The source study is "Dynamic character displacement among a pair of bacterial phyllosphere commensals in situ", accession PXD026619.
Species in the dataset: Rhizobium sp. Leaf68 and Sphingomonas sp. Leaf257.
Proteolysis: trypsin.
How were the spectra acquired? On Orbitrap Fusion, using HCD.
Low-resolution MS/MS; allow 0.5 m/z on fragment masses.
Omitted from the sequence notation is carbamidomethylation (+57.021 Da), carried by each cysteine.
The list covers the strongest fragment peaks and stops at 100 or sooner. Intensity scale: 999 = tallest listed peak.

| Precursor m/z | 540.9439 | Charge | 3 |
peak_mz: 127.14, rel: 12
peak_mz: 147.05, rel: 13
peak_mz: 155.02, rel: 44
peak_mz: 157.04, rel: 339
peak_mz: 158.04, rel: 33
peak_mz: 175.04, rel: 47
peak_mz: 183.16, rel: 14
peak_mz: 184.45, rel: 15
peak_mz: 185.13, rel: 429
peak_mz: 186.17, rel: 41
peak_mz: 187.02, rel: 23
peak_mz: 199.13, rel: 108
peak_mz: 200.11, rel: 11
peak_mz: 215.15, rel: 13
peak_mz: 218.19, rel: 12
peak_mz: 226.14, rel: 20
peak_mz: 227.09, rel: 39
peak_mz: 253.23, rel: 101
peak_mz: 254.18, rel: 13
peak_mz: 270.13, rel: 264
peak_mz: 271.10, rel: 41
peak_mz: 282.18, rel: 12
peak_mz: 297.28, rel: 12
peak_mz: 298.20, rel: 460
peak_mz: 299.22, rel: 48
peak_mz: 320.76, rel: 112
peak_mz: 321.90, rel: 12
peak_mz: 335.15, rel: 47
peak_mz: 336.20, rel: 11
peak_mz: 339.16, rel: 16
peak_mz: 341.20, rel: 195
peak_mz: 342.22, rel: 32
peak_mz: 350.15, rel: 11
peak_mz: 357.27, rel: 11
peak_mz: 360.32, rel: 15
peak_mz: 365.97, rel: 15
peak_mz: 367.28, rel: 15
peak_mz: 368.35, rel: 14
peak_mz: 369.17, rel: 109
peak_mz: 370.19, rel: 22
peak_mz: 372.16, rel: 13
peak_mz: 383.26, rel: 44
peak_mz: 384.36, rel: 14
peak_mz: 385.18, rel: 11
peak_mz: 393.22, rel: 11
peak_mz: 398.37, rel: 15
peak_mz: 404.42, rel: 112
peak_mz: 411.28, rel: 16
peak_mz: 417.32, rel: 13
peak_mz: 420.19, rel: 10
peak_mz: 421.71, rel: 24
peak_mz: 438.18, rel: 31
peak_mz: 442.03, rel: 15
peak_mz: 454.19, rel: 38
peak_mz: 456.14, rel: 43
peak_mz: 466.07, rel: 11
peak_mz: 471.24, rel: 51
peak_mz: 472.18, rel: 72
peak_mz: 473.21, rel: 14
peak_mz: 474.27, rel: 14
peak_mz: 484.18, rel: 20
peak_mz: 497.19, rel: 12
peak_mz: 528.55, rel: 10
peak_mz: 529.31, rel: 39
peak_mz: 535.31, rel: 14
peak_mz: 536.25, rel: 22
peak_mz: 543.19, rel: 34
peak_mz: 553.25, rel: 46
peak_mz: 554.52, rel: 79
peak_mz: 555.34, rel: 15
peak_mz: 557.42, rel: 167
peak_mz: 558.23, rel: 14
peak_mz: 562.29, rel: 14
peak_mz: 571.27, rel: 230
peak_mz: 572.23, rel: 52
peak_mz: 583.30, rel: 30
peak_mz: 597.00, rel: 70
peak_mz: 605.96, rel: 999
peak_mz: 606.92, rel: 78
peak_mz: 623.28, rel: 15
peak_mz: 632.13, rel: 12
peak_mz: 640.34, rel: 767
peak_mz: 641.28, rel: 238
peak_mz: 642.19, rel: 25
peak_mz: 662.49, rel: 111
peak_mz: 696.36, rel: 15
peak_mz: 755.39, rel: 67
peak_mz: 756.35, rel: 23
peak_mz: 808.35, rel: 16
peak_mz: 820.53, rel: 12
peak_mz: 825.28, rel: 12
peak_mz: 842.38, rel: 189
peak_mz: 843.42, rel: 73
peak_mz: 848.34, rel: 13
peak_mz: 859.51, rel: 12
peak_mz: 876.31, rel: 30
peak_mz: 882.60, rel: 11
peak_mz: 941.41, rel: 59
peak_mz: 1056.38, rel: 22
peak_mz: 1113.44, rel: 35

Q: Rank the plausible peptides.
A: ALLIPGDVSDPAHCR (confident)

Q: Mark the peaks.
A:
* 175.04 = y1
* 335.15 = y2
* 472.18 = y3
* 543.19 = y4
* 640.34 = y5
* 320.76 = y5^2
* 755.39 = y6
* 842.38 = y7
* 421.71 = y7^2
* 941.41 = y8
* 471.24 = y8^2
* 1056.38 = y9
* 1113.44 = y10
* 557.42 = y10^2
* 605.96 = y11^2
* 404.42 = y11^3
* 662.49 = y12^2
* 185.13 = b2
* 298.20 = b3
* 341.20 = b7^2
* 454.19 = y3-18
* 270.13 = a3
* 383.26 = a4
* 157.04 = a2 or y1-18
* 473.21 = y3 M+1
* 641.28 = y5 M+1
* 756.35 = y6 M+1
* 843.42 = y7 M+1